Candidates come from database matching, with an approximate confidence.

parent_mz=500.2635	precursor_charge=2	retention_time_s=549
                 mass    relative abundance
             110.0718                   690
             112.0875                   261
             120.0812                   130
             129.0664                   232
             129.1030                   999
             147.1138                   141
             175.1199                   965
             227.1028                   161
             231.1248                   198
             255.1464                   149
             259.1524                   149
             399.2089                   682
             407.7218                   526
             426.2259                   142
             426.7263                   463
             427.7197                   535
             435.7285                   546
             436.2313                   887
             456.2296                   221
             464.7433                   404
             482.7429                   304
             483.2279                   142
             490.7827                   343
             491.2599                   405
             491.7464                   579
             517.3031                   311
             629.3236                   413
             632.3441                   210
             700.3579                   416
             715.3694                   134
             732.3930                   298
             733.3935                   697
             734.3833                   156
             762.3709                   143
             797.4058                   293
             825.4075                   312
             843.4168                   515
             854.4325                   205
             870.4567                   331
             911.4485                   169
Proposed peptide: AGGPAEWRR (0.99)
Mods: none | Calculated mass: 998.5046 Da | Bond coverage: 5 of 8 | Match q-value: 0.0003 | From protein: Ribosomal RNA small subunit methyltransferase I (rsmI, A0A8S0W6I1) | Neutral mass: 998.512 Da
Identified fragments:
175.12  y1
436.23  y7(2+)
399.21  y6-NH3(2+)
491.75  parent-NH3(2+)
427.72  y7-NH3(2+)
407.72  y6(2+)
700.36  y5-NH3
629.32  y4-NH3
491.26  parent-H2O(2+)
464.74  y8(2+)
825.41  b8
517.30  y3
797.41  y6-NH3
112.09  imm R-NH3
129.07  b2
456.23  y8-NH3(2+)
854.43  y7-NH3
911.45  y8-NH3
483.23  b6

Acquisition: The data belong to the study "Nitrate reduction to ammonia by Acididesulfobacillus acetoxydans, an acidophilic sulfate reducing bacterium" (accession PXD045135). Origin (species): Acididesulfobacillus acetoxydans. Conditions of this sample: strain: DSM 29876; material: cells; medium: anoxic basal medium with glycerol and yeast extract; time: mid-exponential phase; treatment: sulfate as electron acceptor (20 mM sulfate). The digestion used trypsin. The spectra come from Orbitrap Exploris 480, and fragmentation was by HCD.